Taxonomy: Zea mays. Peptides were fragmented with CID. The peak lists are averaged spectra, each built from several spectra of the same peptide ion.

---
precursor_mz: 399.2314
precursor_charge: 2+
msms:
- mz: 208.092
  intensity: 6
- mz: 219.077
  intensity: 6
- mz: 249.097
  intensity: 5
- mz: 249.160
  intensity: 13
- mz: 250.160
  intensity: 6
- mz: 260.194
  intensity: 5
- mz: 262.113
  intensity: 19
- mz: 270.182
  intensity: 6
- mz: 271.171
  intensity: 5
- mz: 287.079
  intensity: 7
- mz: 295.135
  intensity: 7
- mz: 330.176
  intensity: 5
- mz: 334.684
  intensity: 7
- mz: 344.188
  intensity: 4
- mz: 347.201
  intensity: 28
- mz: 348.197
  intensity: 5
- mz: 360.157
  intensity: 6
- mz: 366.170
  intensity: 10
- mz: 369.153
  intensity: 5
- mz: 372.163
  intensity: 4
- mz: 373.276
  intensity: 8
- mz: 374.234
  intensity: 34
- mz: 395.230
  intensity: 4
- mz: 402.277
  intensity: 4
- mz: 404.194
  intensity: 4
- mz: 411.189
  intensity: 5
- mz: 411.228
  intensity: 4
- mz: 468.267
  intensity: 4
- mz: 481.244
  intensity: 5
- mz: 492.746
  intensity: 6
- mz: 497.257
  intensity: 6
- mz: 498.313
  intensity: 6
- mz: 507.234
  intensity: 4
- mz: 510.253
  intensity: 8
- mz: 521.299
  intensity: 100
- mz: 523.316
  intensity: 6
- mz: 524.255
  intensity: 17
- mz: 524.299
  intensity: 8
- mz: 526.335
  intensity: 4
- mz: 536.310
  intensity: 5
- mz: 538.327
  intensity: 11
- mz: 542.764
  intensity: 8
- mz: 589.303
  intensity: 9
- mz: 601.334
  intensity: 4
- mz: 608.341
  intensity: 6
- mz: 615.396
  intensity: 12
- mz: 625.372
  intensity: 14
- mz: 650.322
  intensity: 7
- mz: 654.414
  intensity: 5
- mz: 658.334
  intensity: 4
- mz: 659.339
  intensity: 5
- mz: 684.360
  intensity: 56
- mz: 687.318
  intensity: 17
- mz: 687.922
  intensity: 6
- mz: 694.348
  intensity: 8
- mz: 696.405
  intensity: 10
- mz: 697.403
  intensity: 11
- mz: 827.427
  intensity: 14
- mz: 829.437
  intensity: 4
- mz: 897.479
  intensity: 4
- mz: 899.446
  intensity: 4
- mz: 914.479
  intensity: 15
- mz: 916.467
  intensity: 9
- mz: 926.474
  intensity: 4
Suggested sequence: LYFGGIK
Chance of being right: 99%
PTMs: none
Chemical formula: C40H60N8O9
Calculated mass: 796.4483 Da
Matched intensity: 36%
Stretches of unproven order: I6-K7
Annotation: y2 +IK (260.194), y4 +GG (374.234), y5 +F (521.299), y6 +Y (684.360), b4 (481.244), a2 (249.160), FGG internal (262.113)